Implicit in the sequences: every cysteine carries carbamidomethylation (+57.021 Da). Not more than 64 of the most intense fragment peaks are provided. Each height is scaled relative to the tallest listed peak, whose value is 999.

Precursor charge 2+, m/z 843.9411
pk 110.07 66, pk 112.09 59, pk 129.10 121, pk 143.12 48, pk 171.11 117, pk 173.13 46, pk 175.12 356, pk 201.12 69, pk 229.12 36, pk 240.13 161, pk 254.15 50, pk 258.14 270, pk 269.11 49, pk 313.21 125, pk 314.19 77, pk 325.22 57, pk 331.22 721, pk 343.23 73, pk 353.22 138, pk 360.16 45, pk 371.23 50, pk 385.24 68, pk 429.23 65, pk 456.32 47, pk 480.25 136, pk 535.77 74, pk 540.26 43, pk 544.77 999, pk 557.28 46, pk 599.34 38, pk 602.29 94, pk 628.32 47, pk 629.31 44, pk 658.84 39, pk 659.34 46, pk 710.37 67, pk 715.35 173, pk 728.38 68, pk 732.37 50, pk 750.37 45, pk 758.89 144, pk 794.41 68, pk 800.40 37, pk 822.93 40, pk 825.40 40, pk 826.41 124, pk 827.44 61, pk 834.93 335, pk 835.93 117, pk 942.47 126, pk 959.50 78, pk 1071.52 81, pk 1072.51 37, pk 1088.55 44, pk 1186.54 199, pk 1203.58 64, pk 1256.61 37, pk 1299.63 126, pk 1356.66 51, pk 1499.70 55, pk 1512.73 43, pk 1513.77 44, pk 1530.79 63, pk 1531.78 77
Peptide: VASLLDEVQSAQDRR
Confidence: 0.99
Formula: C69H119N23O26 | Calculated mass: 1685.8697 Da | Mass error: -1.2 ppm | Intensity explained: 82% | Measured neutral mass: 1685.868 Da | Residues the ladder does not order: S10-D13
Fragment assignments: imm. R-NH3 = 112.09, a2 = 143.12, b2 = 171.11, SL-CO internal = 173.13, y1 = 175.12, SL internal = 201.12, LD internal = 229.12, b3-H2O = 240.13, b3 = 258.14, y2-H2O = 313.21, y2-NH3 = 314.19, y2 = 331.22, a4 = 343.23, b4-H2O = 353.22, b4 = 371.23, ASLL internal = 385.24, y3-NH3 = 429.23, y8 2+ = 480.25, y9-H2O 2+ = 535.77, y9 2+ = 544.77, y4-NH3 = 557.28, b6 = 599.34, y10 2+ = 602.29, y5-NH3 = 628.32, y11 2+ = 658.84, y11 2+ iso1 = 659.34, b7-H2O = 710.37, y6-NH3 = 715.35, b7 = 728.38, y6 = 732.37, y13-NH3 2+ = 750.37, y13 2+ = 758.89, y14 2+ = 794.41, b8 = 827.44, precursor-H2O 2+ = 834.93, y8-NH3 = 942.47, y8 = 959.50, y9-NH3 = 1071.52, y9 = 1088.55, y10-NH3 = 1186.54, y10 = 1203.58, y11-NH3 = 1299.63, b13 = 1356.66

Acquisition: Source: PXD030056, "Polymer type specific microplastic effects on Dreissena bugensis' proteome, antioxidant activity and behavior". The sample originates from Dreissena rostriformis bugensis. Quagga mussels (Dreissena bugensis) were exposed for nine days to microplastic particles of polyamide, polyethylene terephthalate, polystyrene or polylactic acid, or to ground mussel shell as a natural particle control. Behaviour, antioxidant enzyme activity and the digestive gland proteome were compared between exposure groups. Sample conditions: material: digestive gland. The digesting enzyme was trypsin. Analysis was carried out on Q Exactive HF-X.